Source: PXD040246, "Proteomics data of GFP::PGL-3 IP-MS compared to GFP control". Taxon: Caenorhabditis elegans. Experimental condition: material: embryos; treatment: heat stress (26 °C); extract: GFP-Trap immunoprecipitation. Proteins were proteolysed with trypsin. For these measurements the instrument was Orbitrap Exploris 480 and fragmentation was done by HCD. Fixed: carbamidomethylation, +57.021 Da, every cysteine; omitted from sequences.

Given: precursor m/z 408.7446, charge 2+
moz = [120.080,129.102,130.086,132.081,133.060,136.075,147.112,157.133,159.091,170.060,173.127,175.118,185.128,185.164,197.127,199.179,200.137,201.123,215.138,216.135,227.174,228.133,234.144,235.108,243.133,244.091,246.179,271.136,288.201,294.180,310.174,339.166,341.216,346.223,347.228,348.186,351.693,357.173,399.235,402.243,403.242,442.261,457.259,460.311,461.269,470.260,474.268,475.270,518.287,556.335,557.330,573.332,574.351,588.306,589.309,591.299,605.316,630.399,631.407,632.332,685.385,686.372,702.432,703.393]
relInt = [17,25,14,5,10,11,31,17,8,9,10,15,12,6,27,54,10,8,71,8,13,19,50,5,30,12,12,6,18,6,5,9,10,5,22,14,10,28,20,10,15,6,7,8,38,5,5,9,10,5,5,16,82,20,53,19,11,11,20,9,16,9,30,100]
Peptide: IENLISK
Posterior probability: 70%
Runners-up: LENLISK (30%)
Leucine and isoleucine cannot be told apart here.
Peak assignments under the best match:
129.102 → y1-H2O+
130.086 → y1-NH3+
147.112 → y1+
173.127 → internal IS-CO
199.179 → internal LI-CO
200.137 → internal NL-CO
201.123 → internal IS
215.138 → a2+
216.135 → y2-H2O+
227.174 → internal LI
228.133 → internal NL
234.144 → y2+
243.133 → b2+
244.091 → internal EN
339.166 → b3-H2O+
341.216 → internal NLI
347.228 → y3+
357.173 → b3+
442.261 → a4+
460.311 → y4+
470.260 → b4+
556.335 → y5-H2O+
557.330 → y5-NH3+
574.351 → y5+
685.385 → y6-H2O+
686.372 → y6-NH3+
703.393 → y6+